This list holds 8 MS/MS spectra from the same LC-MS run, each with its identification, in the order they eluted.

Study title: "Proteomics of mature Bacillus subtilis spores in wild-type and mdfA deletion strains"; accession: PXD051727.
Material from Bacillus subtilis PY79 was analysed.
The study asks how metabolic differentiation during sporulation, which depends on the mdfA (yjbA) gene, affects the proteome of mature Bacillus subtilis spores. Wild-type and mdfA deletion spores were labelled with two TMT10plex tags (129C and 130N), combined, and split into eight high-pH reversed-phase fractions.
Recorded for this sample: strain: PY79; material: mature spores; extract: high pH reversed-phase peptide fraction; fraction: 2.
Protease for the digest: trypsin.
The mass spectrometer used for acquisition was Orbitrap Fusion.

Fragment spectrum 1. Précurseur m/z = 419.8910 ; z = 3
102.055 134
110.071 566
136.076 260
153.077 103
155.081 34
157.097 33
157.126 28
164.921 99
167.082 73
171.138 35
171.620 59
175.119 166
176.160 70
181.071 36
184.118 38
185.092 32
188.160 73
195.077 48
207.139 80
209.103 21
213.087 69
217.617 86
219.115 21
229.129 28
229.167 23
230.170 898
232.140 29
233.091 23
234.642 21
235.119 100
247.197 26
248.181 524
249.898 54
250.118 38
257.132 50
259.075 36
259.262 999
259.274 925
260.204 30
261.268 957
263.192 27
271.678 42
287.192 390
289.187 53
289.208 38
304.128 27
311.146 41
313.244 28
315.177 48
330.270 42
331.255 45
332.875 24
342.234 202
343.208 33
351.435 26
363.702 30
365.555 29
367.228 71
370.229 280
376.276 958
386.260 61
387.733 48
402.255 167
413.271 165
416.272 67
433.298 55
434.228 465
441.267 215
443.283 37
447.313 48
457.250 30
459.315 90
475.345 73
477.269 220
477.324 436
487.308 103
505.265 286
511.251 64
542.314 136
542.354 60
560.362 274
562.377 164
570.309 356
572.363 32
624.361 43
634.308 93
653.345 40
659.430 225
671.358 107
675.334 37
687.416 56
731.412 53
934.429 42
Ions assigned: 376.28 is y1 +K(tmt); 477.32 is y2 +T; 624.36 is y3 +M(ox); 287.19 is b1 +(tmt)-G; 434.23 is b2 +M(ox); 505.27 is b3 +A; 634.31 is b4 +E; 459.32 is y2-H2O; 560.36 is y3-CH4SO; 370.23 is b2-CH4SO; 441.27 is b3-CH4SO; 570.31 is b4-CH4SO; 477.27 is a3; 102.06 is immonium E; 230.17 is tag ion
ID: (tmt)-GM(ox)AEM(ox)TK(tmt) [very high, 99%]
Formula: C46[13C]8H94N10[15N]2O17S2
Precursor error: +0.1 ppm
Matched intensity: 37%
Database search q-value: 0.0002
Taxon: Bacillus subtilis
Precursor neutral mass: 1256.651 Da

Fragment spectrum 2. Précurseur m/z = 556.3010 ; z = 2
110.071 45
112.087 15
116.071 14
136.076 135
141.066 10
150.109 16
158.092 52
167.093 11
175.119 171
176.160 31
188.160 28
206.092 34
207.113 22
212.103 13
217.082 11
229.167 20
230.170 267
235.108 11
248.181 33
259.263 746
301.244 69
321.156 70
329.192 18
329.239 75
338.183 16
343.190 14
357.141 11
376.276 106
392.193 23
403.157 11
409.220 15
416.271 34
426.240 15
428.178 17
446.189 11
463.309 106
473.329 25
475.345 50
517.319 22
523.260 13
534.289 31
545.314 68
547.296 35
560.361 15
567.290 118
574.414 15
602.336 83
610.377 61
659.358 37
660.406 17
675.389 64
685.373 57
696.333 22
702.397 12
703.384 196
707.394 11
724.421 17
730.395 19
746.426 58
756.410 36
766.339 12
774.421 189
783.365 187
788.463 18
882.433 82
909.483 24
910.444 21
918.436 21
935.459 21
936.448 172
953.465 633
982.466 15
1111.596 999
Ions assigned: 175.12 is y1 +R; 338.18 is y2 +Y; 409.22 is y3 +A; 567.29 is y5 +GT; 696.33 is y6 +E; 783.37 is y7 +S; 329.24 is b1 +(tmt)-V; 416.27 is b2 +S; 545.31 is b3 +E; 602.34 is b4 +G; 703.38 is b5 +T; 774.42 is b6 +A; 158.09 is y1-NH3; 321.16 is y2-NH3; 392.19 is y3-NH3; 766.34 is y7-NH3; 685.37 is b5-H2O; 756.41 is b6-H2O; 301.24 is a1; 517.32 is a3; 675.39 is a5; 746.43 is a6; 547.30 is parent-H2O 2+; 1111.60 is parent; 112.09 is immonium R-NH3; 136.08 is immonium Y; 230.17 is tag ion
ID: (tmt)-VSEGTAYR [very high, 99%]
Formula: C45[13C]4H79N12[15N]O16
Precursor error: +0.2 ppm
Matched intensity: 53%
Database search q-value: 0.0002
Taxon: Bacillus subtilis
Precursor neutral mass: 1110.587 Da

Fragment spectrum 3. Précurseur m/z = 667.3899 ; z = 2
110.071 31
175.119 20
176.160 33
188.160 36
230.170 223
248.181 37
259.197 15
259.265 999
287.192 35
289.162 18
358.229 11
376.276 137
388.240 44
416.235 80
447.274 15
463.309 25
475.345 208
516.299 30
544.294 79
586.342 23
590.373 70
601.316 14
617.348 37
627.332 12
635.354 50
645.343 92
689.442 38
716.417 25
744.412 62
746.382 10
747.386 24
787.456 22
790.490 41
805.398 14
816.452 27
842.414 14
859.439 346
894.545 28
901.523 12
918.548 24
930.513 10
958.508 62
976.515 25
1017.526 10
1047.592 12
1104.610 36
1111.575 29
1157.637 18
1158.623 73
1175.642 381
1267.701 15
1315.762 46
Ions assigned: 376.28 is y1 +K(tmt); 475.35 is y2 +V; 590.37 is y3 +D; 689.44 is y4 +V; 790.49 is y5 +T; 918.55 is y6 +Q; 1047.59 is y7 +E; 287.19 is b1 +(tmt)-G; 416.24 is b2 +E; 544.29 is b3 +Q; 645.34 is b4 +T; 744.41 is b5 +V; 859.44 is b6 +D; 958.51 is b7 +V; 901.52 is y6-NH3; 627.33 is b4-H2O; 842.41 is b6-NH3; 259.20 is a1; 388.24 is a2; 516.30 is a3; 617.35 is a4; 716.42 is a5; 930.51 is a7; 230.17 is tag ion
ID: (tmt)-GEQTVDVK(tmt) [very high, 99%]
Formula: C52[13C]8H102N12[15N]2O19
Precursor error: -0.2 ppm
Matched intensity: 45%
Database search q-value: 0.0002
Taxon: Bacillus subtilis
Precursor neutral mass: 1332.765 Da

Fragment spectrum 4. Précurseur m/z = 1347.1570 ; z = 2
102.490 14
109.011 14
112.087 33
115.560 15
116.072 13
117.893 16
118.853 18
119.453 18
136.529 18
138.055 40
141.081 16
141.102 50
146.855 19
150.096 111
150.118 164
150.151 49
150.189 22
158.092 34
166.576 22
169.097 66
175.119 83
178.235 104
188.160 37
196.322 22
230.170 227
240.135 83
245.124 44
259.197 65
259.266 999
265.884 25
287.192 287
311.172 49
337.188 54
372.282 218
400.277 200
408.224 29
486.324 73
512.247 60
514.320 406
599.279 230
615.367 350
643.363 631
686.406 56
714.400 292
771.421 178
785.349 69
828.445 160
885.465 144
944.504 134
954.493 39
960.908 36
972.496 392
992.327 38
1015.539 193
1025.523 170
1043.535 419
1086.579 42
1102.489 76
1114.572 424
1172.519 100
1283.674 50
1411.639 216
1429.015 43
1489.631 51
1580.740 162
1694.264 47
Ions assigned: 175.12 is y1 +R; 512.25 is y4 +SYS; 599.28 is y5 +S; 785.35 is y7 +GE; 1172.52 is y11; 1411.64 is y14 +PAA; 287.19 is b1 +(tmt)-G; 400.28 is b2 +L; 514.32 is b3 +N; 643.36 is b4 +E; 714.40 is b5 +A; 771.42 is b6 +G; 828.45 is b7 +G; 885.47 is b8 +G; 972.50 is b9 +S; 1043.54 is b10 +A; 1114.57 is b11 +A; 158.09 is y1-NH3; 245.12 is y2-NH3; 954.49 is b9-H2O; 1025.52 is b10-H2O; 259.20 is a1; 372.28 is a2; 486.32 is a3; 615.37 is a4; 686.41 is a5; 944.50 is a9; 1015.54 is a10; 1086.58 is a11; 141.10 is int. AP-CO; 169.10 is int. AP; 240.14 is int. AAP; 311.17 is int. AAPA; 337.19 is int. APAP; 408.22 is int. PAPAA; 112.09 is immonium R-NH3; 230.17 is tag ion
ID: (tmt)-GLNEAGGGSAAPAPAAASQTGESSYSR [very high, 99%]
Formula: C108[13C]4H178N33[15N]O43
Precursor error: +3.8 ppm
Matched intensity: 74%
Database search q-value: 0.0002
Taxon: Bacillus subtilis
Precursor neutral mass: 2692.299 Da

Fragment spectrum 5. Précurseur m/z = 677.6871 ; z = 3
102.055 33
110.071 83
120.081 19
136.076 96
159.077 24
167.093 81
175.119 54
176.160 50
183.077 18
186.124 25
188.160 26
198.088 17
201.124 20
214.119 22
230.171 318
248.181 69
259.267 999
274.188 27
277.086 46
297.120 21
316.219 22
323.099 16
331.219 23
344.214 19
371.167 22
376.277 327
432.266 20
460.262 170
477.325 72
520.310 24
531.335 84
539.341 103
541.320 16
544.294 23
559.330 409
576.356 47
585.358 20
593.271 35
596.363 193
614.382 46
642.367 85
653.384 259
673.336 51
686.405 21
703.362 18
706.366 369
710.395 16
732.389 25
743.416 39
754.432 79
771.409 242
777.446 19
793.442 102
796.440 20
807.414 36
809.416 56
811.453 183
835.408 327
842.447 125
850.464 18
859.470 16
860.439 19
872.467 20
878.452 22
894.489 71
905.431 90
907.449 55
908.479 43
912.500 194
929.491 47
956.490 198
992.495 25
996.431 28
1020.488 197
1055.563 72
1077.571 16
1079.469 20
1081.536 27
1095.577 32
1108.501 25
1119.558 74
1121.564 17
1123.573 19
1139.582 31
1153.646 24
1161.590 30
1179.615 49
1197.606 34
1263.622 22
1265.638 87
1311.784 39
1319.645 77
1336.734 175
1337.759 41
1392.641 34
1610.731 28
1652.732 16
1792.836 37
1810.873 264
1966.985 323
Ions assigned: 376.28 is y1 +K(tmt); 539.34 is y2 +Y; 596.36 is y3 +G; 653.38 is y4 +G; 754.43 is y5 +T; 811.45 is y6 +G; 912.50 is y7 +T; 331.22 is b1 +(tmt)-T; 460.26 is b2 +E; 559.33 is b3 +V; 706.37 is b4 +M(ox); 835.41 is b5 +E; 1020.49 is b7 +AN; 1119.56 is b8 +V; 793.44 is y6-H2O; 894.49 is y7-H2O; 1179.62 is y10-NH3; 541.32 is b3-H2O; 642.37 is b4-CH4SO; 771.41 is b5-CH4SO; 842.45 is b6-CH4SO; 956.49 is b7-CH4SO; 1055.56 is b8-CH4SO; 432.27 is a2; 531.34 is a3; 807.41 is a5; 992.50 is a7; 102.06 is immonium E; 136.08 is immonium Y; 230.17 is tag ion
ID: (tmt)-TEVM(ox)EANVTGTGGYK(tmt) [very high, 99%]
Formula: C81[13C]8H145N19[15N]2O30S
Precursor error: -0.1 ppm
Matched intensity: 53%
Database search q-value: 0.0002
Taxon: Bacillus subtilis
Precursor neutral mass: 2030.039 Da

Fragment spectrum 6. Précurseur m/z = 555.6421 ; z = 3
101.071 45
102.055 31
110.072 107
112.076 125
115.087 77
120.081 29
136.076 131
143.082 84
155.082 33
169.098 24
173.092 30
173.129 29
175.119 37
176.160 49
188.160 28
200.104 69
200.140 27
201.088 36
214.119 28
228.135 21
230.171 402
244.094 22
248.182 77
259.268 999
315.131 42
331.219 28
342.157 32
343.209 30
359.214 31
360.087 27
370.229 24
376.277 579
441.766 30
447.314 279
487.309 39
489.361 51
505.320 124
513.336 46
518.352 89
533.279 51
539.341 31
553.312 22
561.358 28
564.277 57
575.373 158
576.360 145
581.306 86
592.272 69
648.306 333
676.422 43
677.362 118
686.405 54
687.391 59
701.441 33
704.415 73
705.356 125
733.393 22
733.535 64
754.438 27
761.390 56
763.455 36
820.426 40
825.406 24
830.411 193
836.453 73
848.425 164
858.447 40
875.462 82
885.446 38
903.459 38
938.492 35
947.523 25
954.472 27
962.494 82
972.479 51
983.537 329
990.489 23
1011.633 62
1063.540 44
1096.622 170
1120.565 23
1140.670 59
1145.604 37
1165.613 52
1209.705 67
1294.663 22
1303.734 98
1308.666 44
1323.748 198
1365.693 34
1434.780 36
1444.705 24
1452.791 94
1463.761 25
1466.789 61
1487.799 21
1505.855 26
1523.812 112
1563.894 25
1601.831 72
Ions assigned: 376.28 is y1 +K(tmt); 505.32 is y2 +E; 576.36 is y3 +A; 704.42 is y4 +Q; 331.22 is b1 +(tmt)-T; 533.28 is b3 +SD; 648.31 is b4 +D; 761.39 is b5 +I; 848.43 is b6 +S; 487.31 is y2-H2O; 686.41 is y4-H2O; 687.39 is y4-NH3; 830.41 is b6-H2O; 733.39 is a5; 820.43 is a6; 101.07 is immonium Q; 102.06 is immonium E; 230.17 is tag ion
ID: (tmt)-TSDDISIQAEK(tmt) [very high, 99%]
Formula: C65[13C]8H123N15[15N]2O26
Precursor error: +0.6 ppm
Matched intensity: 29%
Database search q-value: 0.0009
Taxon: Bacillus subtilis
Precursor neutral mass: 1663.904 Da

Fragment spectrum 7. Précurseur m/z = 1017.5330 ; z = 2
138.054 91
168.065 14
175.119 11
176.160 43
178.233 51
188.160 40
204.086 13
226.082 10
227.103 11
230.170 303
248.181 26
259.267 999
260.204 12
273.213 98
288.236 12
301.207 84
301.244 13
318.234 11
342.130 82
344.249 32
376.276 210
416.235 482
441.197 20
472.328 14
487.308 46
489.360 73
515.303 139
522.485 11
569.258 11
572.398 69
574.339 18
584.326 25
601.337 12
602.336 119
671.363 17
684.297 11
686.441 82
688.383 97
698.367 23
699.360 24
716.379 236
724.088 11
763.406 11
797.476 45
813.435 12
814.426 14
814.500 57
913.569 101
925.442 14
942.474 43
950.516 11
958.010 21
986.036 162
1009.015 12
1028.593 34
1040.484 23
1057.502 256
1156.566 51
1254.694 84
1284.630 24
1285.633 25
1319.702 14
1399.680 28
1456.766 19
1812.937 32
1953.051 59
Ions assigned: 376.28 is y1 +K(tmt); 489.36 is y2 +I; 301.21 is b1 +(tmt)-A; 416.24 is b2 +D; 515.30 is b3 +V; 602.34 is b4 +S; 716.38 is b5 +N; 813.44 is b6 +P; 942.47 is b7 +E; 1057.50 is b8 +D; 1156.57 is b9 +V; 1284.63 is b10 +Q; 572.40 is y3-CH4SO; 686.44 is y4-CH4SO; 814.50 is y5-CH4SO; 913.57 is y6-CH4SO; 1028.59 is y7-CH4SO; 1254.69 is y9-CH4SO; 584.33 is b4-H2O; 698.37 is b5-H2O; 925.44 is b7-NH3; 1040.48 is b8-NH3; 273.21 is a1; 487.31 is a3; 574.34 is a4; 688.38 is a5; 1009.02 is parent-NH3 2+; 227.10 is int. PE; 342.13 is int. PED; 441.20 is int. PEDV; 569.26 is int. PEDVQ; 230.17 is tag ion; 1285.63 is b10 iso1
ID: (tmt)-ADVSNPEDVQNM(ox)IK(tmt) [very high, 99%]
Formula: C80[13C]8H146N20[15N]2O30S
Precursor error: +0.5 ppm
Matched intensity: 61%
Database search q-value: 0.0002
Taxon: Bacillus subtilis
Precursor neutral mass: 2033.051 Da

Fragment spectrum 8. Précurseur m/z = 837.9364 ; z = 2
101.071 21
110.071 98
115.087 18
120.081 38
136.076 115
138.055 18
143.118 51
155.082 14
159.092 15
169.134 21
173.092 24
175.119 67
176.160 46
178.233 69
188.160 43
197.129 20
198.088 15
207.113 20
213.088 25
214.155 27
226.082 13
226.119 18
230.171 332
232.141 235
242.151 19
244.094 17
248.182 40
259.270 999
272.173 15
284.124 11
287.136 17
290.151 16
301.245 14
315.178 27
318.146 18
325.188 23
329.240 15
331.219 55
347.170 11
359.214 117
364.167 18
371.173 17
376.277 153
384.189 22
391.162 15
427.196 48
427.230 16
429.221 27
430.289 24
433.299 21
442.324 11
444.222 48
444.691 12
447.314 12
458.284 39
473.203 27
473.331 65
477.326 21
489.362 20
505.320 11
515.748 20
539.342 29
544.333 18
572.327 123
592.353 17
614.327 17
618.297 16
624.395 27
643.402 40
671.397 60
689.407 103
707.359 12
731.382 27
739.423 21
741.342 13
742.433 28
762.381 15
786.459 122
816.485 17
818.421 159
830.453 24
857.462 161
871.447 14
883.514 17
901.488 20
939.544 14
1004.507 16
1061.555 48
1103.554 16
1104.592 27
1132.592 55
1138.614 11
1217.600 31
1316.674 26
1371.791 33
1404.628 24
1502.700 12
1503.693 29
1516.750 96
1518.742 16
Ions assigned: 175.12 is y1 +R; 232.14 is y2 +G; 347.17 is y3 +D; 444.22 is y4 +P; 614.33 is y6 +AV; 818.42 is y8 +FG; 1103.55 is y11 +VAD; 1217.60 is y12 +N; 1316.67 is y13 +V; 359.21 is b1 +(tmt)-E; 458.28 is b2 +V; 572.33 is b3 +N; 671.40 is b4 +V; 742.43 is b5 +A; 857.46 is b6 +D; 1061.56 is b8 +FG; 1132.59 is b9 +A; 427.20 is y4-NH3; 331.22 is a1; 430.29 is a2; 544.33 is a3; 643.40 is a4; 1104.59 is a9; 325.19 is int. GAVP; 391.16 is int. ADFG; 120.08 is immonium F; 230.17 is tag ion
ID: (tmt)-EVNVADFGAVPDGR [very high, 99%]
Formula: C70[13C]4H116N19[15N]O24
Precursor error: +0.4 ppm
Matched intensity: 37%
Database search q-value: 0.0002
Taxon: Bacillus subtilis
Precursor neutral mass: 1673.858 Da